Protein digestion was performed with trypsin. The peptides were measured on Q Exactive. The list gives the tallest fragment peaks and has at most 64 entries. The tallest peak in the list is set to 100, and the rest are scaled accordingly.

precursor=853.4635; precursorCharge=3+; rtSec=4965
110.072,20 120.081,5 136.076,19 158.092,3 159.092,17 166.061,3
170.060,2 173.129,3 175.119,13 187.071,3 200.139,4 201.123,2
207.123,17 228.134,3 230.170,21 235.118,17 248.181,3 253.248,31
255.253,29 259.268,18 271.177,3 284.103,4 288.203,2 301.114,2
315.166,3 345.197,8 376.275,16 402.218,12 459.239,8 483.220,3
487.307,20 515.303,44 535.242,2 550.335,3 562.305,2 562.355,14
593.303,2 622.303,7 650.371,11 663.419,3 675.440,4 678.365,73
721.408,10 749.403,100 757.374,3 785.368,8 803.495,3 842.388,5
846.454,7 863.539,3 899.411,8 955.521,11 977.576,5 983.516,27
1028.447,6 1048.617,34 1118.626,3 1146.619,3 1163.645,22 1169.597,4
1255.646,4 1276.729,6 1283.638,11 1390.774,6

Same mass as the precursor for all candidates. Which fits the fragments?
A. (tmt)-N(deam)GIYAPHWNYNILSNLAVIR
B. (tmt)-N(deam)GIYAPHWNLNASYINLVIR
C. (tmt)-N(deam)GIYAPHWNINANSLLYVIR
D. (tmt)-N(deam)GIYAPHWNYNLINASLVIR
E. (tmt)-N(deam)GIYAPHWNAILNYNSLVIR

Option C: (tmt)-N(deam)GIYAPHWNINANSLLYVIR. A count of matched b and y ions gives 11 for A, 13 for B, 16 for C, 11 for D and 11 for E.

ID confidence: 0.99
Peak identities:
110.07	imm(H)
136.08	imm(Y)
158.09	y1-NH3
159.09	imm(W)
173.13	internal SL-CO
175.12	y1
200.14	internal NI-CO
201.12	internal SL
207.12	internal PH-CO
228.13	internal NI
230.17	tag ion
235.12	internal PH
271.18	y2-NH3
288.20	y2
315.17	internal NSL
345.20	b1
402.22	b2
487.31	a3
515.30	b3
535.24	internal PHWN
550.34	y4
650.37	a4
663.42	y5
678.37	b4
721.41	a5
749.40	b5
846.45	b6
863.54	y7
955.52	a7
977.58	y8
983.52	b7
1048.62	y9
1169.60	b8
1255.65	a9
1283.64	b9